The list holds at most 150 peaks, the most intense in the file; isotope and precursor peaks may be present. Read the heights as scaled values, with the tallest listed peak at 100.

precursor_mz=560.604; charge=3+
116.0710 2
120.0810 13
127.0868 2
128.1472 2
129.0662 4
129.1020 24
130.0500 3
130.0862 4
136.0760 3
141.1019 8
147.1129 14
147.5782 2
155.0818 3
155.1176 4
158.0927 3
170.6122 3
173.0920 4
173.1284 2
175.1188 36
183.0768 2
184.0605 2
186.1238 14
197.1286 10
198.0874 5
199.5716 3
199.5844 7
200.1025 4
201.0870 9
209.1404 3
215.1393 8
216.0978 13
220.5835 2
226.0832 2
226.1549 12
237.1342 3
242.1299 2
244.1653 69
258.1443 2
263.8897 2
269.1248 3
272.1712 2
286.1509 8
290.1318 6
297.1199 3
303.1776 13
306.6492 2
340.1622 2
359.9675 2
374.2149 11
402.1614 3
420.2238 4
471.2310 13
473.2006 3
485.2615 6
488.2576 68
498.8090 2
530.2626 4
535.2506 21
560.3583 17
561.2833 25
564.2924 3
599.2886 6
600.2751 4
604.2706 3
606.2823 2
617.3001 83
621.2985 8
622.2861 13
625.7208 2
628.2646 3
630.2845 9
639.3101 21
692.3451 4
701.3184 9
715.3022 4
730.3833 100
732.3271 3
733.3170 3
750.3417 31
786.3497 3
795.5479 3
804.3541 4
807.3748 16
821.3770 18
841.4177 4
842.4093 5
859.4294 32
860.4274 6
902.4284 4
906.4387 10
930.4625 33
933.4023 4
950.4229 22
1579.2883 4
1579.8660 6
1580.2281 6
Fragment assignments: 175.12 = y1 +R, 303.18 = y2 +Q, 374.21 = y3 +A, 488.26 = y4 +N, 617.30 = y5 +E, 730.38 = y6 +L, 859.43 = y7 +E, 930.46 = y8 +A, 186.12 = b1 +(cam)-K, 420.22 = b3 +YA, 535.25 = b4 +D, 622.29 = b5 +S, 750.34 = b6 +Q, 821.38 = b7 +A, 950.42 = b8 +E, 158.09 = y1-NH3, 286.15 = y2-NH3, 471.23 = y4-NH3, 599.29 = y5-H2O, 600.28 = y5-NH3, 841.42 = y7-H2O, 604.27 = b5-H2O, 732.33 = b6-H2O, 733.32 = b6-NH3, 804.35 = b7-NH3, 933.40 = b8-NH3, 173.09 = int. AE-CO, 183.08 = int. AE-H2O, 198.09 = int. SQ-H2O, 200.10 = int. QA, 201.09 = int. AE, 216.10 = int. SQ, 402.16 = int. ADSQ, 136.08 = immonium Y, 860.43 = y7 13C
Possible peptides: {"(cam)-KYADSQAELENAQR": "85%"}
Calculated mass: 1678.7911 Da | Cleavages seen: 12 of 13 | Precursor neutral mass: 1678.790 Da | Order not fixed by the main ion series: Y2-A3

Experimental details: Taxon: Schistosoma mansoni. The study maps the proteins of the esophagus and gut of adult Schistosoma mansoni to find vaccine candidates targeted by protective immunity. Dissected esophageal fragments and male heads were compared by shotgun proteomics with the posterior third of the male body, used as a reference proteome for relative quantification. Digestion enzyme: trypsin.